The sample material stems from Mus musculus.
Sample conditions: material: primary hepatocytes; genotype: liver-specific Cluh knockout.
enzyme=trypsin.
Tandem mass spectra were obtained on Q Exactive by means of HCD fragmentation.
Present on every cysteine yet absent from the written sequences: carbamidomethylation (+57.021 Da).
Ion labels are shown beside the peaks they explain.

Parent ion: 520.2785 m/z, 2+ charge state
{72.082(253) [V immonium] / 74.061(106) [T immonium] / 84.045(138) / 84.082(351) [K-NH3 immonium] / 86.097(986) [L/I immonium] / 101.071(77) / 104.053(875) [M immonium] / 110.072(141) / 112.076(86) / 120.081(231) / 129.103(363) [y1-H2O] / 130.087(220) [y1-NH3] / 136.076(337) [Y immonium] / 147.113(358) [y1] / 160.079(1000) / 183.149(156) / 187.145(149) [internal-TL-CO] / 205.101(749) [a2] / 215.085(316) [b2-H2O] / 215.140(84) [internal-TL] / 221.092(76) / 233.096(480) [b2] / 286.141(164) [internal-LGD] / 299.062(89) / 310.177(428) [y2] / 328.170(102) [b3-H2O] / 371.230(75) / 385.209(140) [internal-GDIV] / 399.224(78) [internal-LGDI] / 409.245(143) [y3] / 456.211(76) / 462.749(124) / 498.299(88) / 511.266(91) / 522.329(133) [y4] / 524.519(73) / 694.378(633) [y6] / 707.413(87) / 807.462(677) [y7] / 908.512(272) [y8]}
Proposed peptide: MTLGDIVYK - firm, 99%
Modified residues: none | Chemical formula: C47H78N10O14S | Mass error: +0.5 ppm | Bonds covered: 7 of 8 | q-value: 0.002 | Protein match: Fatty acid-binding protein, liver (Fabp1, P12710) | Location: 113-121 | Precursor neutral mass: 1038.542 Da | Order not shown by the fragments: G4-D5